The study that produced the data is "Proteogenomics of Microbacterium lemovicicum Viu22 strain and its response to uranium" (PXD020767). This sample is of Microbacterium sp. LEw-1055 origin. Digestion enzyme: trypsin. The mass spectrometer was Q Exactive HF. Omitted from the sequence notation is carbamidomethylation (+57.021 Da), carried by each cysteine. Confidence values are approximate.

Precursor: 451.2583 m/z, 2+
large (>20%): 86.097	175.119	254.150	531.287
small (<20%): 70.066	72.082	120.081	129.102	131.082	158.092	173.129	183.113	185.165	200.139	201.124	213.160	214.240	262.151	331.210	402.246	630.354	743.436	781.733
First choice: ASLVEAGVR 0.99
Modifications: none
Error: -0.9 ppm
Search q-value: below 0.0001
Peak assignments: 175.119: y1, 331.210: y3, 402.246: y4, 531.287: y5, 630.354: y6, 743.436: y7, 158.092: y1-NH3, 254.150: b3-H2O, 131.082: a2, 173.129: SL-CO internal, 183.113: SL-H2O internal, 185.165: LV-CO internal, 201.124: SL internal, 213.160: LV internal, 72.082: imm. V, 86.097: imm. L/I